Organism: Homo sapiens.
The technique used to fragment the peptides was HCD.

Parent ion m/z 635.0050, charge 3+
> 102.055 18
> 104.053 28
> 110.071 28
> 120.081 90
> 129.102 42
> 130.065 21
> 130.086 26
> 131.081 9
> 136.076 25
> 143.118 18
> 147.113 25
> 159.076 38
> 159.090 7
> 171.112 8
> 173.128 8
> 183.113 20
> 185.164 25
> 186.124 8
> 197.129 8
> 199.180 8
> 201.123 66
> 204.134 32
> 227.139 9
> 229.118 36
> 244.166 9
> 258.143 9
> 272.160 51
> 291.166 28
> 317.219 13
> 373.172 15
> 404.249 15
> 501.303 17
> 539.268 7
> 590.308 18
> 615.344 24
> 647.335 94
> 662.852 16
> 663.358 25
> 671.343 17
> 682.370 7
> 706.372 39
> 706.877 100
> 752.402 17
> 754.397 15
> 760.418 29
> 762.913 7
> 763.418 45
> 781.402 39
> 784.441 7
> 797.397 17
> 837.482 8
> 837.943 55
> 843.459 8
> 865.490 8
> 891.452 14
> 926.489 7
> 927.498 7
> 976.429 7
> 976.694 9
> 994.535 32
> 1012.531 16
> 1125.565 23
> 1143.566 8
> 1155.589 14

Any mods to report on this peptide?
Modifications to report: none.

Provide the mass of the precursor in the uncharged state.
1901.993 Da, which is the difference m/z − 1.00728 multiplied by 3.

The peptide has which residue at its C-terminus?
Lysine, i.e. K.

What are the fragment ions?
147.113 is y1 | 291.166 is y3 | 404.249 is y4 | 590.308 is y6 | 647.335 is y7 | 760.418 is y8 | 891.452 is y9 | 781.402 is y15(2+) | 837.943 is y16(2+) | 229.118 is b2 | 1012.531 is b9 | 129.102 is y1-18 | 130.086 is y1-17 | 258.143 is y5-18(2+) | 752.402 is b7-18 | 865.490 is b8-18 | 994.535 is b9-18 | 1125.565 is b10-18 | 102.055 is a1 | 201.123 is a2 | 143.118 is internal LG-28 | 171.112 is internal LG | 104.053 is imm. M

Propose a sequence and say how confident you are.
EVISNRAIEMLGGELGSK
Estimated probability: 0.98

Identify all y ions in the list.
y1, y3, y4, y6, y7, y8, y9, y15 and y16.

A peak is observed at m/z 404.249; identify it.
The ion y4 accounts for m/z 404.249: the last 4 residues (LGSK), charge 1+.

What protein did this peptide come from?
Fumarate hydratase, mitochondrial (FH, P07954), residues 155 to 172.

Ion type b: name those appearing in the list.
b2 and b9.